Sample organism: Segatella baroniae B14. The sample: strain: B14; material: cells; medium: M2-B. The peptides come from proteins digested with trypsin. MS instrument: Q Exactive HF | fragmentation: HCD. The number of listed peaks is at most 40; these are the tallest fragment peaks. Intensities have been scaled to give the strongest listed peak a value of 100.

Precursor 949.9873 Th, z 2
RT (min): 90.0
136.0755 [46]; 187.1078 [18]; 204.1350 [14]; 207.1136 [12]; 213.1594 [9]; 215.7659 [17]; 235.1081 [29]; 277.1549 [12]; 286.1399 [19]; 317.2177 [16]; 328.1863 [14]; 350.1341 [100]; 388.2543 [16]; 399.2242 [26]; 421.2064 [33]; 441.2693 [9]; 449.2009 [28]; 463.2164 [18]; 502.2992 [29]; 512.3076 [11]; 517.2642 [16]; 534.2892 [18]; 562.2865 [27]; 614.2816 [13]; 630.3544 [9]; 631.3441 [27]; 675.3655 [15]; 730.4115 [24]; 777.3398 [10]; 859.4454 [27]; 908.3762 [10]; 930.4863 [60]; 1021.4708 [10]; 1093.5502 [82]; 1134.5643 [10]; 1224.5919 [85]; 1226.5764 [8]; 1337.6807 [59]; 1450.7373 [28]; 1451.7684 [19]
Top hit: YADVLLMYAEVENALGK [highly likely]
PTMs: none
Calculated mass: 1897.9496 Da
Matched intensity: 86%
Bond coverage: 14 of 16
Source protein: SusD/RagB family protein (PBR_0284, D8DV05)
Organism: Segatella baroniae
Order taken from the database: Y1-A2, G16-K17
Annotation: y2 at 204.1350, y3 at 317.2177, y4 at 388.2543, y5 at 502.2992, y6 at 631.3441, y7 at 730.4115, y8 at 859.4454, y9 at 930.4863, y10 at 1093.5502, y11 at 1224.5919, y12 at 1337.6807, y13 at 1450.7373, b2 at 235.1081, b3 at 350.1341, b4 at 449.2009, b5 at 562.2865, b6 at 675.3655, y2-NH3 at 187.1078, a2 at 207.1136, a4 at 421.2064, a5 at 534.2892, int VL at 213.1594, int ADV at 286.1399, int DVL at 328.1863, int ADVL at 399.2242, int DVLL at 441.2693, int YAEV at 463.2164, immonium Y at 136.0755